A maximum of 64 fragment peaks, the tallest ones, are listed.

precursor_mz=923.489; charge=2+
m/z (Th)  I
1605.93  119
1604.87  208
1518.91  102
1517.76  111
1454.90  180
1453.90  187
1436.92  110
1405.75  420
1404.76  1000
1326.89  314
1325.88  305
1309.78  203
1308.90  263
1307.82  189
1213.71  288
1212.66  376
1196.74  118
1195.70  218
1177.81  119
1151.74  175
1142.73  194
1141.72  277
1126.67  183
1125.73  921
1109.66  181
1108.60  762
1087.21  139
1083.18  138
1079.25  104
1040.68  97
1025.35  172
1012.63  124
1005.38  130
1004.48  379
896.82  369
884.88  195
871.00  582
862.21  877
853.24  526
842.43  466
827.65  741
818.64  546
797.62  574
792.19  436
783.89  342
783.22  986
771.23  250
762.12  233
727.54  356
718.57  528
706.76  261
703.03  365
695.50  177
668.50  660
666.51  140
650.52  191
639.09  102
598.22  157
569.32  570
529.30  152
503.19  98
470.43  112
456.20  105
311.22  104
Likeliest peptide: QLSLPRFPSVSLQEASS (firm)
PTMs: none
Molecular formula: C81H132N22O27
Calculated mass: 1844.9632 Da
Matched intensity: 47%
Bonds covered: 13 of 16
Neutral mass: 1844.963 Da
Specificity: one end was not made by the enzyme
Order not fixed by the main ion series: Q1-L2, P5-R6, S9-V10
Marked peaks:
1404.76 y13
1125.73 b10
827.65 b15++
871.00 b16++
842.43 b7
792.19 b14++
1405.75 y13 isotope
1004.48 y10
1212.66 b11
703.03 y13++
727.54 b13++
1326.89 b12 isotope
1325.88 b12
1213.71 b11 isotope
1195.70 b11-NH3
1604.87 y15
1307.82 y12 or b12-H2O
1453.90 b13
1126.67 b10 isotope
1454.90 b13 isotope
695.50 b6
1151.74 y11
1005.38 y10 isotope
1605.93 y15 isotope
1196.74 b11-NH3 isotope
470.43 b8++
1517.76 y14
1436.92 b13-NH3
311.22 b3-H2O
1518.91 y14 isotope
503.19 y5-H2O

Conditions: Digestion: trypsin. Which instrument? LTQ Orbitrap Velos. MS2 resolution: low (0.5 m/z tolerance).